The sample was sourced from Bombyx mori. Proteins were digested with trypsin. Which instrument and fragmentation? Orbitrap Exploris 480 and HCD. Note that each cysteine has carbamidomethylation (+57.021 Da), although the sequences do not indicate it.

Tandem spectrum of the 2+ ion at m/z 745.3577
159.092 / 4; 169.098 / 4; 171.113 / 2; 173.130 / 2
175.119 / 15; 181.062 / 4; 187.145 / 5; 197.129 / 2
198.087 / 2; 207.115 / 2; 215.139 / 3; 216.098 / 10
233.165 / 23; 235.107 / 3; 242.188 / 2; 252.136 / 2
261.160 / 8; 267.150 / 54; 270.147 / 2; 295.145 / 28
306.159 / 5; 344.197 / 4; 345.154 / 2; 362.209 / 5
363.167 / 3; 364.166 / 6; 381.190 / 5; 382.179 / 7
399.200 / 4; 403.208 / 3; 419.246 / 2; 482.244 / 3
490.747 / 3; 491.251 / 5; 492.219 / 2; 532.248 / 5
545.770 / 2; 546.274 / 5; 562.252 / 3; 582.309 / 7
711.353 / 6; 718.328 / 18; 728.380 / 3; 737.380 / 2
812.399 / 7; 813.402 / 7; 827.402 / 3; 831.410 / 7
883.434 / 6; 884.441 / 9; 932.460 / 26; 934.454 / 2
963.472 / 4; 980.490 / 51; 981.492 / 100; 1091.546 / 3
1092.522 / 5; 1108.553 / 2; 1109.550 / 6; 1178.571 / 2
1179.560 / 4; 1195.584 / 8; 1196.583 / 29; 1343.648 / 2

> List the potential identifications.
FFSQPATEYIMR, probability 0.90

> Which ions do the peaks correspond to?
267.150 a2, 980.490 y8, 295.145 b2, 175.119 y1, 1195.584 y10, 813.402 y6 iso1, 812.399 y6, 382.179 b3, 582.309 y4, 364.166 b3-H2O, 883.434 y7, 711.353 y5, 546.274 y9-NH3^2, 306.159 y2, 963.472 y8-NH3, 562.252 internal PATEY, 490.747 y8^2, 363.167 internal FSQ, 1108.553 y9, 345.154 internal FSQ-H2O, 545.770 y9-H2O^2, 252.136 internal PAT-H2O, 492.219 b4-H2O, 1178.571 y10-NH3, 419.246 y3, 270.147 internal PAT

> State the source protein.
unspecific monooxygenase (CYP332A1, B1AAB5), residues 242 to 253.

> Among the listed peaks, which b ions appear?
b2 and b3.